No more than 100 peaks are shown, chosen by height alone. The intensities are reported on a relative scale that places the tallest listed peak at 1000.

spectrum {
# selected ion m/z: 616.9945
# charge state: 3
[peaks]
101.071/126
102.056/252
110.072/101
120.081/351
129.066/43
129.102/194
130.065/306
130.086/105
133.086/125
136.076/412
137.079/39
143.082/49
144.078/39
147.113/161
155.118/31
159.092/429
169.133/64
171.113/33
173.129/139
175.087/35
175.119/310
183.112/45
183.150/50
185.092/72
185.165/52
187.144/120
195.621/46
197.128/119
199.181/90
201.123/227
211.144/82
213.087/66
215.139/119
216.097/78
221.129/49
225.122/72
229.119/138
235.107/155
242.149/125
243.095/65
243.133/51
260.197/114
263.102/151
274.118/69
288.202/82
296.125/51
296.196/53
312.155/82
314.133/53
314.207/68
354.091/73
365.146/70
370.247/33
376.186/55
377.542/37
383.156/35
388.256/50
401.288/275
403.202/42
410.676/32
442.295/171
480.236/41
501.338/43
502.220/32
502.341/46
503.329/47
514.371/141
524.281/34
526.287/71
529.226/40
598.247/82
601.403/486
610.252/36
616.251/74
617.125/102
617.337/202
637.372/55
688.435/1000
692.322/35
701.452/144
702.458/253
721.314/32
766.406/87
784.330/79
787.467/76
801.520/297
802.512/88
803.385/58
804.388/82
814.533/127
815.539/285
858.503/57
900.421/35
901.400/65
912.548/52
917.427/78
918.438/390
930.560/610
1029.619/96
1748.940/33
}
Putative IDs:
1. ETTSQSWVELSSLIIR 0.99
Elemental formula: C81H133N21O28
Calculated monoisotopic mass: 1847.9629 Da
Error: -0.7 ppm
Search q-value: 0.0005
Source protein: Titin isoform X1 (ttn.1, A0AC58GHJ4)
Location: 15523-15538
Measured neutral mass: 1847.962 Da
Order not fixed by the main ion series: E1-V8
Fragment assignments: Imm-Q at 101.071 | a1 at 102.056 | Imm-W at 159.092 | y1 at 175.119 | b2-18 at 213.087 | y2 at 288.202 | internal SLI-18 at 296.196 | b3-18 at 314.133 | internal SLI at 314.207 | y3 at 401.288 | y4 at 514.371 | b5-18 at 529.226 | y5 at 601.403 | y6 at 688.435 | y7 at 801.520 | b8-18 at 901.400 | y8-18 at 912.548 | y8 at 930.560

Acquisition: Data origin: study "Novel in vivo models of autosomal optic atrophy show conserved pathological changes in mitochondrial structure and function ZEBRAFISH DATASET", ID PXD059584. The sample is from Danio rerio. Sample details: material: larval heads. Proteins were digested with trypsin. Instrument = Q Exactive. Fragments with a clear isotope pattern were recalculated as singly charged ions.